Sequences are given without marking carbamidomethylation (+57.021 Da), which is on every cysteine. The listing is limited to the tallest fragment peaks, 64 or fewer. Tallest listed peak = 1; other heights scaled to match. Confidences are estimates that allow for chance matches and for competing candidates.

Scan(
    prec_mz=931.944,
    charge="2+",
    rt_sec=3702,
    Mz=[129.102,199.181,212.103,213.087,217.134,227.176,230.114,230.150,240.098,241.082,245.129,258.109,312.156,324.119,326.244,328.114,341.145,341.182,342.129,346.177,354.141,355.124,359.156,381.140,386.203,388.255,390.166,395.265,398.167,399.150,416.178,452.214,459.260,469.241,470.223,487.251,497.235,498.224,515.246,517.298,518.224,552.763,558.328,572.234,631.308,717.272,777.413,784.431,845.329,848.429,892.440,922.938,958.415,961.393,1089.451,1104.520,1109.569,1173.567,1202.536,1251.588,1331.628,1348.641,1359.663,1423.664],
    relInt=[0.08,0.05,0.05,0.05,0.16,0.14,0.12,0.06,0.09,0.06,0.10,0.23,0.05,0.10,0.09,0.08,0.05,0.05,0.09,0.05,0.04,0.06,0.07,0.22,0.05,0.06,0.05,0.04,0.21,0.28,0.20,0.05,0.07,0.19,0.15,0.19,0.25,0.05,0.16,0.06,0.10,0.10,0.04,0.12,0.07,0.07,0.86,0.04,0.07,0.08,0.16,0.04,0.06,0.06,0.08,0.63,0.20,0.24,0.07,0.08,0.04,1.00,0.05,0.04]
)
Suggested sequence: QETGVPFPDDPYEQLK
Reliability: 0.99
Molecular formula: C84H123N19O29; Theoretical neutral mass: 1861.8734 Da; Explained intensity: 70%; Cleavages seen: 10 of 15; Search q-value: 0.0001; Organism: Dehalobacter restrictus; Neutral mass: 1861.873 Da
Explained peaks: y1-18 (129.102) | PD internal (213.087) | PF-28 internal (217.134) | a2 (230.114) | b2-18 (240.098) | b2-17 (241.082) | PF internal (245.129) | b2 (258.109) | PDD internal (328.114) | b3-18 (341.145) | b3-17 (342.129) | b3 (359.156) | y3 (388.255) | PYE internal (390.166) | b4-18 (398.167) | b4-17 (399.150) | b4 (416.178) | a5 (487.251) | b5-18 (497.235) | b5-17 (498.224) | b5 (515.246) | y4 (517.298) | PYEQ internal (518.224) | y9^2 (552.763) | PFPDD internal (572.234) | PYEQL internal (631.308) | PDDPYE internal (717.272) | y6 (777.413) | y7 (892.440) | prec-18^2 (922.938) | y9 (1104.520) | y10 (1251.588) | y11 (1348.641)

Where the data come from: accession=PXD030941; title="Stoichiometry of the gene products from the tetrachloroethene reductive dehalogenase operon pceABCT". Sample organism: Dehalobacter restrictus. The digest was prepared with trypsin. MS instrument: Orbitrap Exploris 480 | fragmentation: HCD.